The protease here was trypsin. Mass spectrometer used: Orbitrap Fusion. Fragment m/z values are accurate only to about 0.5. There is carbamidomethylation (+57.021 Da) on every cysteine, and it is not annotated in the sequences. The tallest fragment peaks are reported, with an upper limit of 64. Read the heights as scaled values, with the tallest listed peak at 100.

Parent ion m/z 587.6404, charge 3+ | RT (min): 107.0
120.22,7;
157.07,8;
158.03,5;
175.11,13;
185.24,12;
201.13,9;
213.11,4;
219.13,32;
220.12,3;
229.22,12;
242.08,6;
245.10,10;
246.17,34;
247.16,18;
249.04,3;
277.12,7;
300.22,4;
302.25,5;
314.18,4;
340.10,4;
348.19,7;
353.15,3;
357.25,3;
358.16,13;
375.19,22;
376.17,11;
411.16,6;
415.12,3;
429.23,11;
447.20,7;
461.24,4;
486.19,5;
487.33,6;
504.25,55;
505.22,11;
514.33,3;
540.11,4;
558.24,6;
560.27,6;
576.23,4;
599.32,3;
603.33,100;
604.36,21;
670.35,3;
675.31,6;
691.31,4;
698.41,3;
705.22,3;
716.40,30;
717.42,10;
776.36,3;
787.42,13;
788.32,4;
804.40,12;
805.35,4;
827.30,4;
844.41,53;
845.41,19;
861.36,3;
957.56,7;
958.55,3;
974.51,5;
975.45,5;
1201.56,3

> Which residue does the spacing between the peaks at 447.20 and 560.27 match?
Taking the difference yields 113.07, in agreement with leucine or isoleucine (L/I), residue mass 113.08.

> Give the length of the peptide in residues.
It has 16 residues.

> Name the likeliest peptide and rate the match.
VFEALDELGAIVEEAR - 99%

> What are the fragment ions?
y1 at 175.11; y2 at 246.17; y3 at 375.19; y4 at 504.25; y5 at 603.33; y5++ at 302.25; y6 at 716.40; y7 at 787.42; y8 at 844.41; y9 at 957.56; y11 at 1201.56; b4 at 447.20; b5 at 560.27; b6 at 675.31; b7 at 804.40; b9 at 974.51; y1-H2O at 157.07; y3-H2O at 357.25; y4-H2O at 486.19; y6-H2O at 698.41; b4-H2O at 429.23; b10-H2O++ at 514.33; a2 at 219.13; a3 at 348.19; a7 at 776.36; b2-H2O or y2-NH3 at 229.22; b3-H2O or y3-NH3 at 358.16; immonium F at 120.22; y4 isotope at 505.22; y5 isotope at 604.36; y6 isotope at 717.42; y7 isotope at 788.32; b7 isotope at 805.35; y8 isotope at 845.41; y9 isotope at 958.55